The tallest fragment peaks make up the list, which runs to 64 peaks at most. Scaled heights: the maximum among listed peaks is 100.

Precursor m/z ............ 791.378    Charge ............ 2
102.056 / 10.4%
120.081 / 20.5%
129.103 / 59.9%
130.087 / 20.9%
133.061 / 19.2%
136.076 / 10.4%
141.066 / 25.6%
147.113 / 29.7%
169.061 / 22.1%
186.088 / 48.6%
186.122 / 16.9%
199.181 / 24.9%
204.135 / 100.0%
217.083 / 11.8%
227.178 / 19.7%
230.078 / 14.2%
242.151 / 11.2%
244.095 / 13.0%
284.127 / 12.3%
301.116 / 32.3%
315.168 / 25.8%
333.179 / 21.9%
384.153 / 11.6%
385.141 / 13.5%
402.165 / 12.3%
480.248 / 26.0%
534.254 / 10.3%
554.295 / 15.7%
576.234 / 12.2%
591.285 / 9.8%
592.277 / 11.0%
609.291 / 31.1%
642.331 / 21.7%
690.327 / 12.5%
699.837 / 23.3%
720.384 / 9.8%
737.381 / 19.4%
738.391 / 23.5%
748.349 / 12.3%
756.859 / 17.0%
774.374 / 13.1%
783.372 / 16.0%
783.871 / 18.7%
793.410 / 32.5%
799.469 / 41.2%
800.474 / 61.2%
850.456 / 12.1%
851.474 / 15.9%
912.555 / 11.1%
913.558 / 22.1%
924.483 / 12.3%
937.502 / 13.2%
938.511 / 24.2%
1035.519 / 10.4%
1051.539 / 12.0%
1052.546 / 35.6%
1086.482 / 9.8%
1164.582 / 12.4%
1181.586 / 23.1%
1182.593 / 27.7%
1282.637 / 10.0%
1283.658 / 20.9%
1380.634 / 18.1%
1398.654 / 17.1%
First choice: ANDTENSIKEFEGK
ID confidence: possible, 50%
Other candidates: ANDTENSLKEFEGK (possible, 50%)
Observed mass: 1580.741 Da
Fragment ions, assuming the first: 102.056 Imm-E, 120.081 Imm-F, 129.103 y1-H2O, 130.087 y1-NH3, 147.113 y1, 169.061 b2-NH3, 186.088 b2, 186.122 y2-H2O, 204.135 y2, 301.116 b3, 315.168 y3-H2O, 333.179 y3, 384.153 b4-H2O, 385.141 b4-NH3, 402.165 b4, 480.248 y4, 534.254 internal KEFE, 591.285 y5-H2O, 609.291 y5, 690.327 y12-NH3++, 737.381 y6, 937.502 y8, 1051.539 y9

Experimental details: Organism(s): Saccharomyces cerevisiae. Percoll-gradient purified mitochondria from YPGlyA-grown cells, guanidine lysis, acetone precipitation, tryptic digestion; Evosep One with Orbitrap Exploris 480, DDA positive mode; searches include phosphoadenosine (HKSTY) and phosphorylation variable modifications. Sample conditions: material: mitochondria; genotype: wild type; method: Orbitrap Exploris 480, DDA positive mode. Enzyme used for proteolysis: trypsin. Ion dissociation was performed by HCD.